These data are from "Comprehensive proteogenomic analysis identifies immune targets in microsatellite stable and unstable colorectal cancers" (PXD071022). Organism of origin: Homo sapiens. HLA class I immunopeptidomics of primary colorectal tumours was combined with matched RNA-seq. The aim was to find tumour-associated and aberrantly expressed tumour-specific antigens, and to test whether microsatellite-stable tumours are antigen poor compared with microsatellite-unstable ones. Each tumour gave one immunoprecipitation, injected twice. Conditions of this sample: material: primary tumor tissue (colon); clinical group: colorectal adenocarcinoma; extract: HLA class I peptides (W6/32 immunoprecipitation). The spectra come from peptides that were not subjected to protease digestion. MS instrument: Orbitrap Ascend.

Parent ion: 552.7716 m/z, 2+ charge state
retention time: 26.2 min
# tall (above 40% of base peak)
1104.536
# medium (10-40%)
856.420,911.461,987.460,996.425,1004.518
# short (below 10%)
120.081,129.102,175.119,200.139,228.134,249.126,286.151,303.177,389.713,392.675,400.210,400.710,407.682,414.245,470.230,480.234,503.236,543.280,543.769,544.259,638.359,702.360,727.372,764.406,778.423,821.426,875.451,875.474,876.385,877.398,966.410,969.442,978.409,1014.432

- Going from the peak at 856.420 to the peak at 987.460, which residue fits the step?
  Measured gap 131.040 versus residue mass 131.040: a match to methionine (M).

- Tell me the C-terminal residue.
  V, that is, valine.

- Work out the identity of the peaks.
  249.126 y2, 286.151 b2, 414.245 b3, 727.372 b6, 856.420 b7, 987.460 b8, 969.442 b8-H2O, 543.769 parent-H2O++, 544.259 parent-NH3++, 1104.536 parent

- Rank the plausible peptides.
  REKPSEEMV (98%)

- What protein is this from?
  Integrator complex subunit 3 (INTS3, Q68E01), residues 850 to 858.

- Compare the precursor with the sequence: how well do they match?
  The error is +0.5 ppm, given a calculated m/z of 552.7713.

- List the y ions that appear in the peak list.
  y2.

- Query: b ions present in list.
  b2, b3, b6, b7 and b8.